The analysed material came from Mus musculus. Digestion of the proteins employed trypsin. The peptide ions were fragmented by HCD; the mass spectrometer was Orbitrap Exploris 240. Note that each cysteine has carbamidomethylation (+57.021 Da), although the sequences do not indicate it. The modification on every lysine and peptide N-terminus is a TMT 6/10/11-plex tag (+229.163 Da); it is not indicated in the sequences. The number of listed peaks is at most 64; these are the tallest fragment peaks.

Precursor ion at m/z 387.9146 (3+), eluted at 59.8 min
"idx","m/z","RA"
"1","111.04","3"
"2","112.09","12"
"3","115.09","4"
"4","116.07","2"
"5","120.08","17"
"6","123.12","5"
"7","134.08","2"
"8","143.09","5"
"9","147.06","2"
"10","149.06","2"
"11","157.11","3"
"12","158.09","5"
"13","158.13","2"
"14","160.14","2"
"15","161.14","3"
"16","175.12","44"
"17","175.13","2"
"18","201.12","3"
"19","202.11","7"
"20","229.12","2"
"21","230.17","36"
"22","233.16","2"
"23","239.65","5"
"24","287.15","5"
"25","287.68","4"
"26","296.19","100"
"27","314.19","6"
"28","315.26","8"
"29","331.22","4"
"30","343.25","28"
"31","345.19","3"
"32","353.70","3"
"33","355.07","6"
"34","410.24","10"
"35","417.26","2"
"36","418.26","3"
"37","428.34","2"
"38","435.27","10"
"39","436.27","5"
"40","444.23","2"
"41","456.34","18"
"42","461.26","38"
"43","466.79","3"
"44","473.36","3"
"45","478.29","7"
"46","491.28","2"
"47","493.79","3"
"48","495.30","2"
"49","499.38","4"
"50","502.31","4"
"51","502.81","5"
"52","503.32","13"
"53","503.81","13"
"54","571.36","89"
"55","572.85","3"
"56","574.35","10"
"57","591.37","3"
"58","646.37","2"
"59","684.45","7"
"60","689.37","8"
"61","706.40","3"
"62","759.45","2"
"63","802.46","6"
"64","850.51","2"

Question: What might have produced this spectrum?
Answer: LLDIFRR (high, 98%)

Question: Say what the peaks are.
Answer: y4^2+ at 296.19 | b3 at 571.36 | y1 at 175.12 | y3-17 at 461.26 | intact tag at 230.17 | b1 at 343.25 | b2 at 456.34 | F immonium at 120.08 | R-17 immonium at 112.09 | y4-17 at 574.35 | y6^2+ at 410.24 | y5-17 at 689.37 | a1 at 315.26 | b4 at 684.45 | y3 at 478.29 | y2-17 at 314.19 | y6-17 at 802.46 | y3^2+ at 239.65 | y1-17 at 158.09 | y4-17^2+ at 287.68 | y2 at 331.22 | y5-17^2+ at 345.19 | int LD-28 at 201.12 | y5^2+ at 353.70 | y5 at 706.40 | y4 at 591.37 | y1-18 at 157.11 | a2 at 428.34 | int IFR at 417.26 | int LD at 229.12

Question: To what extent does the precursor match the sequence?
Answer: The error is -1.1 ppm, given a calculated m/z of 387.9150.

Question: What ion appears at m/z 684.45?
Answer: At m/z 684.45: b4, corresponding to the first 4 residues (LLDI), charge 1+.

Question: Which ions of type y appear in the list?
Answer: y1, y2, y3, y4, y5 and y6.